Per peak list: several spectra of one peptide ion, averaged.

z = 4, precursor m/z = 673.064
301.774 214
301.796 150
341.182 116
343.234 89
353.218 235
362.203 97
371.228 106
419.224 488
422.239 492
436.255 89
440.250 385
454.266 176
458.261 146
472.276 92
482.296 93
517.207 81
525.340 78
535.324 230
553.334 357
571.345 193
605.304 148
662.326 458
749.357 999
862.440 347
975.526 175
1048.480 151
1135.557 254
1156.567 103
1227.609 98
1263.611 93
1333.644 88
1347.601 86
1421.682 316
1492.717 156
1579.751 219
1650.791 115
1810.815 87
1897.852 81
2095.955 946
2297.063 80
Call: VASISLPTS(ph)CASAGTQC(cam)LISGWGNTK
Probability: 55%
Runners-up: VASISLPT(ph)SCASAGTQC(cam)LISGWGNTK (30%); VASISLPTSCAS(ph)AGTQC(cam)LISGWGNTK (10%)
Positional isomers that this scan does not fully resolve.
Ions assigned (top candidate): y7 749.357; y4 419.224; y6 662.326; b5-H2O 440.250; b6-H2O 553.334; y8 862.440; y13 1421.682; y10 1135.557; b4-H2O 353.218; y15 1579.751; b6 571.345; y9 975.526; y14 1492.717; y5 605.304; b5 458.261; y16 1650.791; b4 371.228; b14-H3PO4 1227.609; y3 362.203; y11 1263.611; a4 343.234

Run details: Derived from Escherichia coli. Frag. method: HCD.